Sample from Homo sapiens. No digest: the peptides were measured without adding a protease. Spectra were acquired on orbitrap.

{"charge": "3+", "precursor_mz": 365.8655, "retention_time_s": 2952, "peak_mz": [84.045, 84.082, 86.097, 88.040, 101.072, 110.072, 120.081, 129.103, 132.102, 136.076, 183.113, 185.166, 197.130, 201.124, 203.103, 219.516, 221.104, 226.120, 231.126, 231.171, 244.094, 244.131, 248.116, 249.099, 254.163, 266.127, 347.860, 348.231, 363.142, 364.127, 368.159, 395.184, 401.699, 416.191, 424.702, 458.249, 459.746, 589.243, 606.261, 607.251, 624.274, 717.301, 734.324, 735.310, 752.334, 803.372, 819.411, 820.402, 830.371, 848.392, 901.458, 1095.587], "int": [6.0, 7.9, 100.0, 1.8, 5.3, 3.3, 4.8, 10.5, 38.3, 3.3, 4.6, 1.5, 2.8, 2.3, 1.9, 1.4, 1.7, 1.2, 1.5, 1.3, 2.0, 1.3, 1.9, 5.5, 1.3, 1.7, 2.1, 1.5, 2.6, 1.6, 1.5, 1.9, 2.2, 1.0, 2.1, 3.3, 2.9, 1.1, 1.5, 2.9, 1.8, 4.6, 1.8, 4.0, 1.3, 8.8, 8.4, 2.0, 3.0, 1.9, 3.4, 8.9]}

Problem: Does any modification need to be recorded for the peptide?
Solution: The answer is no.

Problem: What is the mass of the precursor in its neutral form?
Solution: 1094.575 Da, calculated as (m/z − 1.00728) × 3.

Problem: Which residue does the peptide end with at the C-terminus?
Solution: L/I = leucine or isoleucine.

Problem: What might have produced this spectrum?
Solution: QHDKDQLVL (confident)

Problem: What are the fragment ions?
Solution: 84.045 immonium Q-NH3 | 84.082 immonium K-NH3 | 86.097 immonium L/I | 88.040 immonium D | 101.072 a1 | 110.072 immonium H | 132.102 y1 | 231.171 y2 | 244.094 internal DQ | 244.131 internal DK | 248.116 b2-H2O | 249.099 b2-NH3 | 266.127 b2 | 363.142 b3-H2O | 364.127 b3-NH3 | 368.159 b6-NH3++ | 424.702 b7-NH3++ | 606.261 b5-H2O | 607.251 b5-NH3 | 624.274 b5 | 734.324 b6-H2O | 735.310 b6-NH3 | 752.334 b6 | 848.392 b7-NH3 | 1095.587 precursor